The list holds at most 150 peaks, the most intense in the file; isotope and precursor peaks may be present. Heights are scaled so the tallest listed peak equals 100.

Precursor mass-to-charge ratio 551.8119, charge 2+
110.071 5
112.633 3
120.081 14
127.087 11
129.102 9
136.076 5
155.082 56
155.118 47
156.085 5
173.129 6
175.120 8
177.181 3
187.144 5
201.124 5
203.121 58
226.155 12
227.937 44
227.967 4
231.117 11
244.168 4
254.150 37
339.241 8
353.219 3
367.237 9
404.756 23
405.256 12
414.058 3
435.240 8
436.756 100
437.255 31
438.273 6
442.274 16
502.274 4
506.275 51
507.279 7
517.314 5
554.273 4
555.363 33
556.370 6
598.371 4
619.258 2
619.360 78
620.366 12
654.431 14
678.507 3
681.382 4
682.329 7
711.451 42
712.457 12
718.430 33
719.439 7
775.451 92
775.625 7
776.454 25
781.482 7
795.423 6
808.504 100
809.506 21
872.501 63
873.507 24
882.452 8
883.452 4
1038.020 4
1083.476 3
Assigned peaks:
ion	m/z
internal PG-CO	127.087
internal PG	155.082
internal PG isotope	156.085
y_1	175.120
a_2	203.121
b_2	231.117
internal PGV	254.150
internal PGVL	367.237
y_8-CH4SO++	404.756
y_8-CH4SO++ isotope	405.256
y_3	435.240
y_8++	436.756
y_8++ isotope	437.255
internal PGVLA	438.273
y_9++	502.274
y_4	506.275
y_4 isotope	507.279
y_5-CH4SO	555.363
y_5-CH4SO isotope	556.370
y_5	619.360
y_5 isotope	620.366
y_6-CH4SO	654.431
y_7-CH4SO	711.451
y_7-CH4SO isotope	712.457
y_6	718.430
y_6 isotope	719.439
y_7	775.451
y_7 isotope	776.454
y_8-CH4SO	808.504
y_8-CH4SO isotope	809.506
y_8	872.501
y_8 isotope	873.507
Putative peptide: VMPGVLAM[Oxidation]IR - 99%
Modifications: oxidation on M8
Theoretical neutral mass: 1101.6039 Da
Share of listed intensity explained: 79%
Bond coverage: 8 of 9
Measured neutral mass: 1101.609 Da

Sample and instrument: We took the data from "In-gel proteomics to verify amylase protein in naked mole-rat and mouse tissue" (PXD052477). The study covers Mus musculus and Heterocephalus glaber. Conditions of this sample: extract: in-gel tryptic digest. Proteolytic enzyme: trypsin. The measurements used Orbitrap Exploris 480 as the mass spectrometer and HCD for fragmentation.